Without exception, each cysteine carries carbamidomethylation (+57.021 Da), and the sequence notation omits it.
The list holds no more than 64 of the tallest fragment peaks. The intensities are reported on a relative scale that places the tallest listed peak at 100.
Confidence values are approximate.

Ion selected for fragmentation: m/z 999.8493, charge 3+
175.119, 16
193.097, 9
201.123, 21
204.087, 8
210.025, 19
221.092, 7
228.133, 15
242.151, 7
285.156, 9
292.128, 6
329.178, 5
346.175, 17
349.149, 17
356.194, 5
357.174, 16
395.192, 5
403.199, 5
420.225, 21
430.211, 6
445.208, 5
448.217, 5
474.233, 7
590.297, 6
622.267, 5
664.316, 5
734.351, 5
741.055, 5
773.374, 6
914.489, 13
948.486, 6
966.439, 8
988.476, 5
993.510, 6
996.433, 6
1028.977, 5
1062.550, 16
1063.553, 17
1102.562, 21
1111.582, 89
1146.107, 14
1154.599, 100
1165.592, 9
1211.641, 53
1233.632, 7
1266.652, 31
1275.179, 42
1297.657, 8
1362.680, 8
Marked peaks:
175.119	y1
193.097	a2
221.092	b2
228.133	internal AGV
285.156	internal GVQ
292.128	b3
349.149	b4
356.194	internal AGVQ
395.192	internal PPAE
420.225	a5
430.211	b5-H2O
448.217	b5
773.374	y5
993.510	prec-H2O+++
1062.550	y17++
1102.562	y18-NH3++
1154.599	y19++
1266.652	y21-NH3++
1275.179	y21++
Best hit: GYAGVQISPPAESILLTSPWRPWWER picked at isotope +1 [40%]
Measured neutral mass: 2996.526 Da (M+1 peak)

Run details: The sample comes from Salmo salar. Sample conditions: material: blood plasma. The peptides come from proteins digested with trypsin. Acquired on Q Exactive.